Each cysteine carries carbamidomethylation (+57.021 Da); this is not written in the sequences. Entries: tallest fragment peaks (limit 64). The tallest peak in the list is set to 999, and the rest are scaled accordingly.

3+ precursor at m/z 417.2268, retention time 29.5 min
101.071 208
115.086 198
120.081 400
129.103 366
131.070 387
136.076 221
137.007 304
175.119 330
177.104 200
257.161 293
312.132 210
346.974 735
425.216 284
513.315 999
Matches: {"SSHLPSQPLQR": "90%"}
Mods: none | Elemental formula: C53H88N18O17 | Calculated mass: 1248.6575 Da | Share of listed intensity explained: 45% | Bond coverage: 4 of 10 | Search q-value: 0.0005 | Protein: Serine/arginine repetitive matrix 4 (Srrm4, A0ABK0M407) | Position in protein: 223-233 | Order not fixed by the main ion series: S1-H3, P5-Q7, P8-Q10
Peak identities:
101.071 208 immonium Q
115.086 198 ?
120.081 400 ?
129.103 366 ?
131.070 387 ?
136.076 221 ?
137.007 304 ?
175.119 330 y1
177.104 200 ?
257.161 293 y4^2
312.132 210 b3
346.974 735 ?
425.216 284 b4
513.315 999 y4

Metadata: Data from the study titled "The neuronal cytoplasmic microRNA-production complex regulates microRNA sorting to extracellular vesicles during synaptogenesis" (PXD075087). The sample was sourced from Rattus norvegicus. Sample conditions: material: primary embryonic neurons; time: 7 days in vitro; treatment: TRBP antibody immunoprecipitation. Enzymatic digestion was performed using trypsin. Tandem mass spectra were obtained on Q Exactive Plus.